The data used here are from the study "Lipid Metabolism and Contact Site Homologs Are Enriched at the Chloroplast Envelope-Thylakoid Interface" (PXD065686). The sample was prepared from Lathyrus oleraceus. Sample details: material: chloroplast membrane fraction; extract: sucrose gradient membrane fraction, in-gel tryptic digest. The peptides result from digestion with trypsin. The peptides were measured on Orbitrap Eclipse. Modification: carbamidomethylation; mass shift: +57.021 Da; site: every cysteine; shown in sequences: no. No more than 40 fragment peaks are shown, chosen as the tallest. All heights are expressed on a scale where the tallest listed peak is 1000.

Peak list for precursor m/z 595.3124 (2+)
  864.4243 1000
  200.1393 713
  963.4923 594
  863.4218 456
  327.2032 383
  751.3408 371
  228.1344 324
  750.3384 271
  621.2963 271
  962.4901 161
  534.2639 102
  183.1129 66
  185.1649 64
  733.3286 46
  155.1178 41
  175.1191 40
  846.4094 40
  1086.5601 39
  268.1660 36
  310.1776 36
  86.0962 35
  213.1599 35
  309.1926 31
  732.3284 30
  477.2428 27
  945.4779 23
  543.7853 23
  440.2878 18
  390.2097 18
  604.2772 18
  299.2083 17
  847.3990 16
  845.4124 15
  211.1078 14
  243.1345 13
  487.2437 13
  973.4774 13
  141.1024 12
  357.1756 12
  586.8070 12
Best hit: NLVLESGSSQR
Certainty: 99%
Chemical formula: C48H84N16O19
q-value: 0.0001
Source protein: Peptidoglycan binding-like domain-containing protein (KIW84_063795, A0A9D4WB05)
Protein positions: 129-139
Residues whose order the peaks leave open: N1-L2, S9-Q10
Peak labels:
  864.4243 1000 [unknown]
  200.1393 713 [a2]
  963.4923 594 [unknown]
  863.4218 456 [y8]
  327.2032 383 [b3]
  751.3408 371 [unknown]
  228.1344 324 [b2]
  750.3384 271 [y7]
  621.2963 271 [y6]
  962.4901 161 [y9]
  534.2639 102 [y5]
  183.1129 66 [unknown]
  185.1649 64 [int LV-CO]
  733.3286 46 [unknown]
  155.1178 41 [unknown]
  175.1191 40 [y1]
  846.4094 40 [unknown]
  1086.5601 39 [unknown]
  268.1660 36 [unknown]
  310.1776 36 [b3-NH3]
  86.0962 35 [L/I immonium]
  213.1599 35 [int LV]
  309.1926 31 [b3-H2O]
  732.3284 30 [y7-H2O]
  477.2428 27 [y4]
  945.4779 23 [unknown]
  543.7853 23 [unknown]
  440.2878 18 [b4]
  390.2097 18 [y3]
  604.2772 18 [unknown]
  299.2083 17 [a3]
  847.3990 16 [unknown]
  845.4124 15 [y8-H2O]
  211.1078 14 [b2-NH3]
  243.1345 13 [int LE]
  487.2437 13 [unknown]
  973.4774 13 [unknown]
  141.1024 12 [unknown]
  357.1756 12 [unknown]
  586.8070 12 [unknown]